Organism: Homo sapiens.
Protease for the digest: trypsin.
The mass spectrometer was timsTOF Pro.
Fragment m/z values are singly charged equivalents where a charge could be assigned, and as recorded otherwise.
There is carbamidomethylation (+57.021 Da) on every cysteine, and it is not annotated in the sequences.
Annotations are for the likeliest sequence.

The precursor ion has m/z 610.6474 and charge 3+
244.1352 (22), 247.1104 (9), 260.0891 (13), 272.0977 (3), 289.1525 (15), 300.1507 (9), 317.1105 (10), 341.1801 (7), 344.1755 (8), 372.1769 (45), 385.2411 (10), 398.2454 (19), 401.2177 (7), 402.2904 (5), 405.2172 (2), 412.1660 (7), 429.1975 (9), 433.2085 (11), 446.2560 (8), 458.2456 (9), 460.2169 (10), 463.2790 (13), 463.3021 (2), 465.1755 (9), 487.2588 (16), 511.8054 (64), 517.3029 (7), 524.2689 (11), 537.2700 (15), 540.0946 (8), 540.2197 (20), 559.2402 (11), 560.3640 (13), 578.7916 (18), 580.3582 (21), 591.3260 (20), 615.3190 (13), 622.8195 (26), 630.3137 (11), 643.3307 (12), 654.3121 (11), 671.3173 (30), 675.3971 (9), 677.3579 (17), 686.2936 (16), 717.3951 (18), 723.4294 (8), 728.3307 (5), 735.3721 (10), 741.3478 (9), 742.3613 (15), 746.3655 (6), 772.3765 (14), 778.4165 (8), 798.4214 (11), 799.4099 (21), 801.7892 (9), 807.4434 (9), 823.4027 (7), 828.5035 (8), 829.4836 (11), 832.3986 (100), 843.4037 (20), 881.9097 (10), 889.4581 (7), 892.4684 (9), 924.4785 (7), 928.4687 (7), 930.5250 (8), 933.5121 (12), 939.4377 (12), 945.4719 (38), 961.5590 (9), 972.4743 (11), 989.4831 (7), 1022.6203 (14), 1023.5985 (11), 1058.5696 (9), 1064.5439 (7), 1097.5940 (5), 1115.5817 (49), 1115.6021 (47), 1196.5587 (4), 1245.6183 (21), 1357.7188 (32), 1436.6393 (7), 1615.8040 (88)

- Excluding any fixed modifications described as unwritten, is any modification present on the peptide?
  Modifications to report: none.

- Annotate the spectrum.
  y4	537.2700
y7	832.3986
y9	1058.5696
y10	1115.5817
y11^2	622.8195
y12	1357.7188
y14	1615.8040
b7	772.3765
y3-NH3	405.2172
y13-NH3^2	735.3721
int. IEE	372.1769
int. EIEG	429.1975

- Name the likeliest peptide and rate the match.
  TIEEIEGLISAHDQFK (0.99)

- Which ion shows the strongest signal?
  The signal at m/z 832.3986 is annotated y7: the last 7 residues (SAHDQFK), charge 1+.

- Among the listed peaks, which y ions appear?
  y4, y7, y9, y10, y11, y12 and y14.

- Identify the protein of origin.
  Alpha-actinin-4 (ACTN4, O43707), residues 559 to 574.